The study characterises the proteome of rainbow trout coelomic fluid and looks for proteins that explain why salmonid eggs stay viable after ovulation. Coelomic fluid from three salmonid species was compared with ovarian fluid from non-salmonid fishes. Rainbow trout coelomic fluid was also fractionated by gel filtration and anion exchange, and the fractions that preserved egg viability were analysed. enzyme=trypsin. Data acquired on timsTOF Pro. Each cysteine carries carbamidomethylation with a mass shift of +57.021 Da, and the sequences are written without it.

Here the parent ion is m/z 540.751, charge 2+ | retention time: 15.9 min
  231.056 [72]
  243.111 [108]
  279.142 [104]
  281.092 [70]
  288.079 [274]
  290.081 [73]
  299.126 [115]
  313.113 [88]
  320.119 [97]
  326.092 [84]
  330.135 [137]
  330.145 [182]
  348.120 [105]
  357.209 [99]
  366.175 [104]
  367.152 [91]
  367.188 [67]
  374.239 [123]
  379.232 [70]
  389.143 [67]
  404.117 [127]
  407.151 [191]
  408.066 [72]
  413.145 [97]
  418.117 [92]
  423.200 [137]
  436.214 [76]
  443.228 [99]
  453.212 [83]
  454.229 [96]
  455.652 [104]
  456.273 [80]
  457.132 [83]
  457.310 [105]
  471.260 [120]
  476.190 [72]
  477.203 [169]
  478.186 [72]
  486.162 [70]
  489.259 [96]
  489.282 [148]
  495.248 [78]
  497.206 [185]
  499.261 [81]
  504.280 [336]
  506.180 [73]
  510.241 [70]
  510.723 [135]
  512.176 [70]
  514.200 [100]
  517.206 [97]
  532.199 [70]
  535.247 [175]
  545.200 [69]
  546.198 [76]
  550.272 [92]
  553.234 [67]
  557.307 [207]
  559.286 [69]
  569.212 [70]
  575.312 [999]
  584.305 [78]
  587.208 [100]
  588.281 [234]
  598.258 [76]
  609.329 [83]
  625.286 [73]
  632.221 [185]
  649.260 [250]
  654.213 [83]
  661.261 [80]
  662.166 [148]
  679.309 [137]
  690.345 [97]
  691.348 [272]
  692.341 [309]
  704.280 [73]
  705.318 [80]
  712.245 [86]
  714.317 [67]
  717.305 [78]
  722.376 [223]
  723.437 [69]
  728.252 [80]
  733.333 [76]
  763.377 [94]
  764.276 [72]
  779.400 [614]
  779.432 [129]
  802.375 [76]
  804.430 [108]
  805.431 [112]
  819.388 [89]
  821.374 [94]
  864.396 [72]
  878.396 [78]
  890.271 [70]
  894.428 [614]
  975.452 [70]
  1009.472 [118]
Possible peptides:
#1 ADDGFSNQVK: 99%
Modified residues: none | Elemental formula: C45H69N13O18 | Matched intensity: 29% | Backbone bonds with an ion: 5 of 9 | Order not shown by the fragments: A1-D2, S6-N7, Q8-K10
Peaks accounted for: DDG internal at 288.079, y3-NH3 at 357.209, y3 at 374.239, DGFS internal at 407.151, y4-NH3 at 471.260, FSNQ internal at 477.203, b5 at 506.180, y5-H2O at 557.307, y5 at 575.312, y6 at 722.376, y7 at 779.400, y8 at 894.428